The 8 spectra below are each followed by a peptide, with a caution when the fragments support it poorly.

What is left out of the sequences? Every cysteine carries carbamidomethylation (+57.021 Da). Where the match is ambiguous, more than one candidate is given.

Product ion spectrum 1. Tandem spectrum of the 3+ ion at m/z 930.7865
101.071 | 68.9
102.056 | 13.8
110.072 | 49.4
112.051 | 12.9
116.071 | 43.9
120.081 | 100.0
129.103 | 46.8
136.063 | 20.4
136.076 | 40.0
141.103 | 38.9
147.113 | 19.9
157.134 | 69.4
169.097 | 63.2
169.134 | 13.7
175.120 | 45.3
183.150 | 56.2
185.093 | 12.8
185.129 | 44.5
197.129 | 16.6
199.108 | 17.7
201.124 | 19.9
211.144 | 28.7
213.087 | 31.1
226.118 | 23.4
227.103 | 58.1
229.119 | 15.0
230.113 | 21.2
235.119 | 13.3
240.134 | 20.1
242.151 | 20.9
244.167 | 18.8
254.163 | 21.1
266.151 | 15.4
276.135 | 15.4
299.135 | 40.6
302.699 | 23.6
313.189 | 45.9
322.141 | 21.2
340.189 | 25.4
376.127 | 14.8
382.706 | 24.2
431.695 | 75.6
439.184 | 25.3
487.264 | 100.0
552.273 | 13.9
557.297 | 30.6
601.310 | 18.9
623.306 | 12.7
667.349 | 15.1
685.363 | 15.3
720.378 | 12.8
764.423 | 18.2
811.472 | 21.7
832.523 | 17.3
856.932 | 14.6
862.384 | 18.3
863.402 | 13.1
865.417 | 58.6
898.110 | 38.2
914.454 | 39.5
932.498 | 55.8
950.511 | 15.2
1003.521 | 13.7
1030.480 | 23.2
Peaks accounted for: 175.120 [y1], 487.264 [y5], 862.384 [y8], 431.695 [y8^2+], 1030.480 [y10], 322.141 [b3], 667.349 [y7-98], 382.706 [y8-98^2+], 932.498 [y10-98], 226.118 [internal-PGA], 240.134 [internal-APA], 266.151 [internal-PAP], 340.189 [internal-PEI], 376.127 [internal-PPT[+79.9663]], 439.184 [internal-PDPE], 623.306 [internal-PDPEIA], 101.071 [imm. Q], 102.056 [imm. E], 136.076 [imm. Y]
Suggested sequence: TGYMTLDIQIPDPEIAPAPPT[+79.9663]PGASR as its M+2 isotope (good)

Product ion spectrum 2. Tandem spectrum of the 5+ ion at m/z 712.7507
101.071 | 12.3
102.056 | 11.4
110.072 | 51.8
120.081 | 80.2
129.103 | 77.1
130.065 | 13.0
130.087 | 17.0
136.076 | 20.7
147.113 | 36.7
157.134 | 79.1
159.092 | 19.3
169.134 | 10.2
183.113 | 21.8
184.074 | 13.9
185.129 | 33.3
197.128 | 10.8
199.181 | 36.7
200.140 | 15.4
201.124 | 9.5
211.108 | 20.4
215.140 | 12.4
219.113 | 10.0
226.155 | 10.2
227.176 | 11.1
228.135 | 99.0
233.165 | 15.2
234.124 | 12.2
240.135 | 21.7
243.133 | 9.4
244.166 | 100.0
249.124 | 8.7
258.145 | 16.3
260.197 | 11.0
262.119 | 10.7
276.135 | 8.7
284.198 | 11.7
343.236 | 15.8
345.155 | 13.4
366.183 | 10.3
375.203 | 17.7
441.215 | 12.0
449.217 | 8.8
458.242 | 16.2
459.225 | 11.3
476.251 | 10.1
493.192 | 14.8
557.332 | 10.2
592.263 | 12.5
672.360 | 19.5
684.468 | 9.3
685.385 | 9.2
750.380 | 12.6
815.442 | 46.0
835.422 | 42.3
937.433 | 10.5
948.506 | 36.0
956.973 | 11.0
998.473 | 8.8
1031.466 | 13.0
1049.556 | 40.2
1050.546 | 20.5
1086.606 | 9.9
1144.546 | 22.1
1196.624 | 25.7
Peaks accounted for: 147.113 [y1], 815.442 [y7], 185.129 [b2], 129.103 [y1-18], 130.087 [y1-17], 258.145 [y2-17], 1196.624 [b11-17], 157.134 [a2], 345.155 [internal-ASW], 101.071 [imm. Q], 102.056 [imm. E], 110.072 [imm. H], 136.076 [imm. Y], 159.092 [imm. W]
Suggested sequence: ALLSSLRDEIDDVHSQYDAATGEEKPVASWQK as its M+1 isotope (tentative); or ALLSSLRDEIDDVHSQ[+0.9840]YDAATGEEKPVASWQK (speculative)

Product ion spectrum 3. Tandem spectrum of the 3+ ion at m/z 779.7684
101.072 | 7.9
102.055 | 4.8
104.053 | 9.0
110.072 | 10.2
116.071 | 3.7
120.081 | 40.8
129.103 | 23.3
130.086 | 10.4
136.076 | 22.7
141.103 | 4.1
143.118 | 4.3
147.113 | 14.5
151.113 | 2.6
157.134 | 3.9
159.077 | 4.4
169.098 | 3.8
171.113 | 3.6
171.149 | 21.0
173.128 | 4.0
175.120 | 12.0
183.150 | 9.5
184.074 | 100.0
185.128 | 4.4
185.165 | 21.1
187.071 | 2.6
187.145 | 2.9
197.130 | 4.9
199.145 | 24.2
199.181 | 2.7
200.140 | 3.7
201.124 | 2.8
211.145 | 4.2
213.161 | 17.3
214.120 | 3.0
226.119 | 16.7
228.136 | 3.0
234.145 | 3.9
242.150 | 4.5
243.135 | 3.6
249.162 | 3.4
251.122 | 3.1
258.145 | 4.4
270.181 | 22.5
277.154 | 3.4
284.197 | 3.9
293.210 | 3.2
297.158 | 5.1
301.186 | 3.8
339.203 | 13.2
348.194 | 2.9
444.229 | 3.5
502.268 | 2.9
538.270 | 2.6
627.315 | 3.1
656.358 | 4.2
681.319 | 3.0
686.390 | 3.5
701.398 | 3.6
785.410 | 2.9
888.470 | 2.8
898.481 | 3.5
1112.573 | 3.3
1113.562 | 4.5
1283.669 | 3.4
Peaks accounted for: 147.113 [y1], 656.358 [y6], 785.410 [y7], 898.481 [y8], 1113.562 [y11], 1283.669 [y13], 199.145 [b2], 270.181 [b3], 129.103 [y1-18], 130.086 [y1-17], 502.268 [y5-17], 171.149 [a2], 228.136 [internal-AVG], 242.150 [internal-GAI], 258.145 [internal-GIS], 284.197 [internal-LAV], 297.158 [internal-APQ], 339.203 [internal-PQL], 348.194 [internal-YLA], 686.390 [internal-PQLYLA], 101.072 [imm. Q], 104.053 [imm. M], 110.072 [imm. H], 136.076 [imm. Y]
Suggested sequence: VVAPQLYLAVGISGAIQ[+0.9840]HLAGMK (good)

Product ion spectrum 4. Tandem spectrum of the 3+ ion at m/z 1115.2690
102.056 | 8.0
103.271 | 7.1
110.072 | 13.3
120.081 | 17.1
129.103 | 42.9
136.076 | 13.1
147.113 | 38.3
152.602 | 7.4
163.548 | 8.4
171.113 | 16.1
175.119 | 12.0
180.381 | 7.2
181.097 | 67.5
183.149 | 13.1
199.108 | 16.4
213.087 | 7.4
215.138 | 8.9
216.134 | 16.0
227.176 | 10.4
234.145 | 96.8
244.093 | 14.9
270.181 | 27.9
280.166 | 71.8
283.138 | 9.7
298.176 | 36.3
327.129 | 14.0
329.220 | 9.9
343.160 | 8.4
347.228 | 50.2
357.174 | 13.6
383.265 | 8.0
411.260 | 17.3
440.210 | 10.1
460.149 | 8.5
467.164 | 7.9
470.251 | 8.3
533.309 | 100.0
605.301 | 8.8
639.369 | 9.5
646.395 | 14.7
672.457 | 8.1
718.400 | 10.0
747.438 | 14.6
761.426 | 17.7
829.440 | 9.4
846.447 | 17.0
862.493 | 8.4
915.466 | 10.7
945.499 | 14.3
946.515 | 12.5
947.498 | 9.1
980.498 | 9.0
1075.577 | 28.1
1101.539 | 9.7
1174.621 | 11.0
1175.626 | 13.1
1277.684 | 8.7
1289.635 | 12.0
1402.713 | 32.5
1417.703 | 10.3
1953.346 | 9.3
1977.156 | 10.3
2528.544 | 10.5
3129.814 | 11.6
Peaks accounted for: 147.113 [y1], 234.145 [y2], 347.228 [y3], 533.309 [y4], 646.395 [y5], 747.438 [y6], 1075.577 [y9], 216.134 [b2], 605.301 [b5], 718.400 [b6], 846.447 [b7], 945.499 [b8], 1289.635 [b11], 1402.713 [b12], 129.103 [y1-18], 329.220 [y3-18], 199.108 [b2-17], 215.138 [internal-TI], 227.176 [internal-LL], 244.093 [internal-NE], 280.166 [internal-PTV-18], 298.176 [internal-PTV], 343.160 [internal-VNE], 357.174 [internal-LDQ], 411.260 [internal-IPTV], 639.369 [internal-PTVLLD], 102.056 [imm. E], 120.081 [imm. F]
Suggested sequence: SKNFQLQVNETIPTVLLDQVEQATIWLSK as its M+1 isotope (good)

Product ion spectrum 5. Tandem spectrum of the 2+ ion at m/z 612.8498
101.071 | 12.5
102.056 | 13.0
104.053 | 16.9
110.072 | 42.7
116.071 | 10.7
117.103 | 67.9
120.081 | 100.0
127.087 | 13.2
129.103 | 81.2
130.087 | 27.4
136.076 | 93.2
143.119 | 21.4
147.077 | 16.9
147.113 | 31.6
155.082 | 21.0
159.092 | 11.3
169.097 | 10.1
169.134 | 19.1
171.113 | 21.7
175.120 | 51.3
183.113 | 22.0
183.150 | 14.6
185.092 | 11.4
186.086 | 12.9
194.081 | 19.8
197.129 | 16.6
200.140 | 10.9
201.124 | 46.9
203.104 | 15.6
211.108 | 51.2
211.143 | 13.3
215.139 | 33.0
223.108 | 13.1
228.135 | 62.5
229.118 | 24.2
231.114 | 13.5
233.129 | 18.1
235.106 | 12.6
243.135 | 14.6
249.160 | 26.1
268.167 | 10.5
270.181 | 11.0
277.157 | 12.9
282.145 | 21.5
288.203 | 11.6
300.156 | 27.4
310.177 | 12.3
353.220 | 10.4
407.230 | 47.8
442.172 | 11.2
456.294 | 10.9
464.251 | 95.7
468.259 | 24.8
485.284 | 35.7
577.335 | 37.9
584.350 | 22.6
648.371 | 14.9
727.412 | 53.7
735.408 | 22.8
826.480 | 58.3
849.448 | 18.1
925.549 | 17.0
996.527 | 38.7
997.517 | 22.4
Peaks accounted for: 175.120 [y1], 485.284 [y4], 584.350 [y5], 727.412 [y6], 826.480 [y7], 925.549 [y8], 229.118 [b2], 300.156 [b3], 468.259 [y4-17], 211.108 [b2-18], 282.145 [b3-18], 102.056 [a1], 201.124 [a2], 270.181 [internal-VAV]
Suggested sequence: EVAVVE[+14.0157]VPNVR (good)

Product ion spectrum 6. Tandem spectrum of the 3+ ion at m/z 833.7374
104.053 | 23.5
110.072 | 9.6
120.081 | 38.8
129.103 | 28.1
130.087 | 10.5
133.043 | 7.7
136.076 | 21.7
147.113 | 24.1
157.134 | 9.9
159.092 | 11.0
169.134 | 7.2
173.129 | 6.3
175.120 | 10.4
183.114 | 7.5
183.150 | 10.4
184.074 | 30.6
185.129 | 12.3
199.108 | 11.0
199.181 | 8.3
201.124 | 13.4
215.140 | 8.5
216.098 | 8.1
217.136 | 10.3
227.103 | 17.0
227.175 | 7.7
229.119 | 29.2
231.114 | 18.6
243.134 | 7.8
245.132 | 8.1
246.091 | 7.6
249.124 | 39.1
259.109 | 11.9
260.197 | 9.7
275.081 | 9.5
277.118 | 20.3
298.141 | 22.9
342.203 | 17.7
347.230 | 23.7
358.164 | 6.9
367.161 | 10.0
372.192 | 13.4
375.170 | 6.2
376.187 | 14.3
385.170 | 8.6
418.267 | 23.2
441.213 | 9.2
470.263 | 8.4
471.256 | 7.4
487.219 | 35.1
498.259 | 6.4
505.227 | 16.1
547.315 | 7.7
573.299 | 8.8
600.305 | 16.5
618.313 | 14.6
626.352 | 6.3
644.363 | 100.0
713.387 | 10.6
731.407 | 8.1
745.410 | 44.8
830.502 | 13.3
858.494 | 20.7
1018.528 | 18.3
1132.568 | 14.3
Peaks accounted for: 147.113 [y1], 260.197 [y2], 347.230 [y3], 418.267 [y4], 547.315 [y5], 644.363 [y6], 745.410 [y7], 858.494 [y8], 1018.528 [y9], 1132.568 [y10], 277.118 [b2], 505.227 [b4], 618.313 [b5], 129.103 [y1-18], 130.087 [y1-17], 201.124 [y4-17^2+], 626.352 [y6-18], 259.109 [b2-18], 372.192 [b3-18], 487.219 [b4-18], 600.305 [b5-18], 713.387 [b6-18], 249.124 [a2], 199.108 [internal-TP], 199.181 [internal-LL-28], 215.140 [internal-LT], 216.098 [internal-TN], 217.136 [internal-LM-28], 227.103 [internal-PE], 227.175 [internal-LL], 229.119 [internal-LD], 245.132 [internal-LM], 246.091 [internal-NM], 275.081 [internal-NC], 298.141 [internal-PEA], 342.203 [internal-LDL], 375.170 [internal-CLT], 376.187 [internal-FLD], 385.170 [internal-PEAS], 498.259 [internal-PEASL], 104.053 [imm. M], 120.081 [imm. F], 133.043 [imm. C(cam)]
Suggested sequence: EFLDLLMASTNMNCLTPEASLK as its M+1 isotope (good); or EFLDLLMASTN[+0.9840]MNCLTPEASLK (speculative)

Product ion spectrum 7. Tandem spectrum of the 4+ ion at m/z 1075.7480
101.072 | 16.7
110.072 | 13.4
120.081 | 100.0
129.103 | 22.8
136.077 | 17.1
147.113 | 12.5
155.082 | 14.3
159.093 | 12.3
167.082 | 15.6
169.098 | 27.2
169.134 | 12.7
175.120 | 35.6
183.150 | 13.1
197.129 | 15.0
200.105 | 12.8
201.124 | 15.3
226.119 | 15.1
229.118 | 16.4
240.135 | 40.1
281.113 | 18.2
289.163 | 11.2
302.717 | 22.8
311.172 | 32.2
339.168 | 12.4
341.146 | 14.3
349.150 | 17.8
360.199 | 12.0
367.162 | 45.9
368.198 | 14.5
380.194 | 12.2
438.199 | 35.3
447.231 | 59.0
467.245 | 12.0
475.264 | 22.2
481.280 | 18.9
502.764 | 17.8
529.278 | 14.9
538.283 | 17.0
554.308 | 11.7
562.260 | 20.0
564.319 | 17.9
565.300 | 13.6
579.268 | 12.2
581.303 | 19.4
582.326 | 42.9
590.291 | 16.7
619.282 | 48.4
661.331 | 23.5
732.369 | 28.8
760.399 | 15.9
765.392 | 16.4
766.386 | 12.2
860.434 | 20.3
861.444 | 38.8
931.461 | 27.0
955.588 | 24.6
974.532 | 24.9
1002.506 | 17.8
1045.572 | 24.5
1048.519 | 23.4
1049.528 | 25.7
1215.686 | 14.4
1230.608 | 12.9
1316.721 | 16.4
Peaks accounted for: 175.120 [y1], 289.163 [y2], 226.119 [b2], 564.319 [b5], 661.331 [b7-17], 732.369 [b8-17], 101.072 [a1], 120.081 [imm. F], 136.077 [imm. Y]
Suggested sequence: QPPQLGGASQQSQPSSQQSFSMSQSSQSVYRQYTDPPNR as its M+1 isotope (tentative)

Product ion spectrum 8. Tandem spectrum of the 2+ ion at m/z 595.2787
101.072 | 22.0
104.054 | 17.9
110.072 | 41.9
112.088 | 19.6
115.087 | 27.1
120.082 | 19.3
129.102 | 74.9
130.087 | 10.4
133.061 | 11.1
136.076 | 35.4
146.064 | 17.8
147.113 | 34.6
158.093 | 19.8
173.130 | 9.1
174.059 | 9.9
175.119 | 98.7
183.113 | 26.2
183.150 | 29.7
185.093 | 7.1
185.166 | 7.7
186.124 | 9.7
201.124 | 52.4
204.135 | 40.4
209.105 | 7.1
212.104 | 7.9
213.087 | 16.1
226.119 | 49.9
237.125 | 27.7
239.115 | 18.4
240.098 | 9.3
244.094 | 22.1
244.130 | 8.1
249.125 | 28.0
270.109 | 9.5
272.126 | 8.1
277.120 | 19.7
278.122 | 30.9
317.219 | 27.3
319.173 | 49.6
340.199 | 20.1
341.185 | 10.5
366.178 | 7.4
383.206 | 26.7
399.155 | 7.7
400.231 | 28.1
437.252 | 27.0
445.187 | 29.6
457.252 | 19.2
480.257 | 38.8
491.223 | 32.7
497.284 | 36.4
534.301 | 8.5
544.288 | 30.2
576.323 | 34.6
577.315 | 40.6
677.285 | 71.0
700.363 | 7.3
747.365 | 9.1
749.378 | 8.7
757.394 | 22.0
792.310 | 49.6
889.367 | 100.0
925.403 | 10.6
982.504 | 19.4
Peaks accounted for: 175.119 [y1], 319.173 [y3], 491.223 [y5], 677.285 [y7], 792.310 [y8], 889.367 [y9], 445.187 [y9^2+], 201.124 [b2], 158.093 [y1-17], 183.113 [b2-18], 173.130 [a2], 244.094 [internal-GEG], 270.109 [internal-PDG], 399.155 [internal-PDGE], 112.088 [imm. R-17]
Suggested sequence: LSVPDGEGDSGR as its M+1 isotope (firm)

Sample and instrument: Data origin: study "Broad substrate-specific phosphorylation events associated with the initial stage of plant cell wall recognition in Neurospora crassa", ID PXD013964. Derived from Neurospora crassa. Enzyme: trypsin. What were the spectra measured on? Q Exactive.